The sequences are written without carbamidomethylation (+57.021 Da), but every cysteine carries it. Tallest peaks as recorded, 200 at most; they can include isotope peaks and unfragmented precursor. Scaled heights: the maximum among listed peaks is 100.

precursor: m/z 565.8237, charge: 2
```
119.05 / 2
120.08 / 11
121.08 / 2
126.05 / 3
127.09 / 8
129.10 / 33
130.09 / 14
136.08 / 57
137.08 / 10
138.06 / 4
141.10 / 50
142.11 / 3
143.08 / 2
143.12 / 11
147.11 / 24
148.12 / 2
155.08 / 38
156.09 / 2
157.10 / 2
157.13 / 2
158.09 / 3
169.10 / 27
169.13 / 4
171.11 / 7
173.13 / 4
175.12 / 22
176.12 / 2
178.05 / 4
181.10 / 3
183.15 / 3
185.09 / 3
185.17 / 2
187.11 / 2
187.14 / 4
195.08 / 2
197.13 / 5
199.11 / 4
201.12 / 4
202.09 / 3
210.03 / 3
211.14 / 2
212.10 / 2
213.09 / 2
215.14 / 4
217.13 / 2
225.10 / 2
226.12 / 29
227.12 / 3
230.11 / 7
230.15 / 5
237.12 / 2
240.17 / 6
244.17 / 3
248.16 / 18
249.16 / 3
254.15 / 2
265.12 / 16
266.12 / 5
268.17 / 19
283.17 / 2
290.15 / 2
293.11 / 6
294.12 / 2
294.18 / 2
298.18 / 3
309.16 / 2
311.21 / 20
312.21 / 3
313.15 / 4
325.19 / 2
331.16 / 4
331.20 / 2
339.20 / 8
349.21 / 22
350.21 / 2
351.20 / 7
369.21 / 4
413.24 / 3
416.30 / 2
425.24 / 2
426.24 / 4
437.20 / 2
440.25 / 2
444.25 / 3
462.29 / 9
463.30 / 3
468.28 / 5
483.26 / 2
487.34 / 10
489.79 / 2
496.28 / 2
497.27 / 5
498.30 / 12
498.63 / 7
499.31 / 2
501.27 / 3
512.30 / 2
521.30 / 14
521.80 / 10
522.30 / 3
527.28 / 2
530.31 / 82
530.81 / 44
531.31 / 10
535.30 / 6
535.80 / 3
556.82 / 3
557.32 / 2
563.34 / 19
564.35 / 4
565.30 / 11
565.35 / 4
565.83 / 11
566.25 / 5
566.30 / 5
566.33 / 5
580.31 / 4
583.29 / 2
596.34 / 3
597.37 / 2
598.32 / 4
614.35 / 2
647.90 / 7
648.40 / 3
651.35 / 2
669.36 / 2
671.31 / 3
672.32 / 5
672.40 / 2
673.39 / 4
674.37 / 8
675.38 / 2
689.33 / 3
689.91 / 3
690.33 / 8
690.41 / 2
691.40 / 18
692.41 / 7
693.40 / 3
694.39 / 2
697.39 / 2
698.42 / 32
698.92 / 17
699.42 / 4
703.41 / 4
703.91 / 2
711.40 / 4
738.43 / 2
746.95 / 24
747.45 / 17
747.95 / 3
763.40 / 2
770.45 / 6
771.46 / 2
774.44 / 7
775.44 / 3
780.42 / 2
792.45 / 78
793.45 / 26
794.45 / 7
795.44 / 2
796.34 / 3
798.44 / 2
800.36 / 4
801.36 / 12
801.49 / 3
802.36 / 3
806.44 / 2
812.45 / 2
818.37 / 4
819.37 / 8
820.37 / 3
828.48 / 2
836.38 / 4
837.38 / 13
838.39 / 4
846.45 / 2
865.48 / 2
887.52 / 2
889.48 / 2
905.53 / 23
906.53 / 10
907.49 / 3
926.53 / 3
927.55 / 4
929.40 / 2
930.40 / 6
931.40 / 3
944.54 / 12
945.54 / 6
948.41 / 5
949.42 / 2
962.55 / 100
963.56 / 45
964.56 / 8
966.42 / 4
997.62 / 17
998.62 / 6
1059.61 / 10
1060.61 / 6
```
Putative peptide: APGLTQTLTTK, probability 0.99
Precursor neutral mass: 1129.633 Da; Order not fixed by the main ion series: none
Explained peaks: 127.09 int. PG-CO; 129.10 y1-H2O; 130.09 y1-NH3; 141.10 a2; 142.11 a2 isotope; 143.12 int. GL-CO; 147.11 y1; 148.12 y1 isotope; 155.08 int. PG; 156.09 int. PG isotope; 169.10 b2; 171.11 int. GL; 187.14 int. LT-CO; 197.13 int. LT-H2O; 212.10 int. TQ-H2O; 215.14 int. LT; 226.12 b3; 227.12 b3 isotope; 230.11 int. TQ; 230.15 y2-H2O; 248.16 y2; 249.16 y2 isotope; 268.17 int. PGL; 311.21 a4; 312.21 a4 isotope; 313.15 int. TQT-H2O; 331.16 int. TQT; 331.20 y3-H2O; 339.20 b4; 349.21 y3; 350.21 y3 isotope; 369.21 int. PGLT; 440.25 b5; 444.25 int. LTQT; 462.29 y4; 463.30 y4 isotope; 497.27 int. PGLTQ; 521.30 y10-H2O^2+; 521.80 y10-H2O^2+ isotope; 522.30 y10-H2O^2+ 2nd isotope; 530.31 y10^2+; 530.81 y10^2+ isotope; 531.31 y10^2+ 2nd isotope; 556.82 p-H2O^2+; 557.32 p-H2O^2+ isotope; 563.34 y5; 564.35 y5 isotope; 565.83 p^2+; 598.32 int. PGLTQT; 651.35 b7-H2O; 669.36 b7; 673.39 y6-H2O; 674.37 y6-NH3; 675.38 y6-NH3 isotope; 691.40 y6; 692.41 y6 isotope; 774.44 y7-H2O; 775.44 y7-H2O isotope; 792.45 y7; 793.45 y7 isotope; 794.45 y7 2nd isotope; 865.48 b9-H2O; 887.52 y8-H2O; 905.53 y8; 906.53 y8 isotope; 944.54 y9-H2O; 945.54 y9-H2O isotope; 962.55 y9; 963.56 y9 isotope; 964.56 y9 2nd isotope; 1059.61 y10; 1060.61 y10 isotope

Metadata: The proteins underwent trypsin digestion. The spectra come from Orbitrap Exploris 480, and fragmentation was by HCD.